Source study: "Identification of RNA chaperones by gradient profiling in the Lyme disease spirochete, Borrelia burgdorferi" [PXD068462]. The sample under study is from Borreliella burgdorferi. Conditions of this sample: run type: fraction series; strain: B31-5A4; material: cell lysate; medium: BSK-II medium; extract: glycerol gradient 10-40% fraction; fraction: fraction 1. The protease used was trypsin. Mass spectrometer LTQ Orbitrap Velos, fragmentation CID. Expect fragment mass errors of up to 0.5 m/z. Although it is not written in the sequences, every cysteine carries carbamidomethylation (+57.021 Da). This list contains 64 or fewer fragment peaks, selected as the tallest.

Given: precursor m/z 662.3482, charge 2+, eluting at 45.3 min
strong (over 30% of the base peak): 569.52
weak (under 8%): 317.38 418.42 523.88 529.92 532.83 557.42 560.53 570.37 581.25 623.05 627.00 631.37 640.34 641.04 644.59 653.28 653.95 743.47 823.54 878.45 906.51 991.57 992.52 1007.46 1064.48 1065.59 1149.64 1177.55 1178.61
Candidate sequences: {"ADGTRLEYTGIK": "near certain"}
Modified residues: none
Molecular formula: C57H94N16O20
Error: -0.9 ppm
Explained intensity: 79%
Cleavages seen: 5 of 11
Species: Borreliella burgdorferi
Observed mass: 1322.682 Da
Explained peaks: {"560.53": "y10-H2O^2", "569.52": "y10^2", "581.25": "y5", "653.28": "prec-H2O^2", "743.47": "b7", "1007.46": "b9", "1064.48": "b10", "1065.59": "b10 13C", "1177.55": "b11", "1178.61": "b11 13C"}